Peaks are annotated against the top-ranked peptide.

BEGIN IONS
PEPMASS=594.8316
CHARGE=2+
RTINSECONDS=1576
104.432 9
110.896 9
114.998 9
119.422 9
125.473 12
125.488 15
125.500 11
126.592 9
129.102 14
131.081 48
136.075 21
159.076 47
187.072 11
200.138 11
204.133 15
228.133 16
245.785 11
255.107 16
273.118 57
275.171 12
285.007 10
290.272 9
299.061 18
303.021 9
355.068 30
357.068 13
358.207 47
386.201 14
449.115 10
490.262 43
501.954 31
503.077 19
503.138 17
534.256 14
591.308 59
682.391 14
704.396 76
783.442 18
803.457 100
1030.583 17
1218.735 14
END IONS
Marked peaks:
129.102 y1-H2O
255.107 b3-H2O
273.118 b3
275.171 y2
358.207 a4
386.201 b4
490.262 y4
803.457 y7
Best match: NGTLISISQQK, probability 70% or anything else, probability 30%

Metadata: Organisms in this study: Mycobacterium tuberculosis and Homo sapiens. Sample conditions: material: blood plasma; extract: FASP tryptic digest. For digestion, trypsin was used. Spectra were recorded on Q Exactive using HCD fragmentation.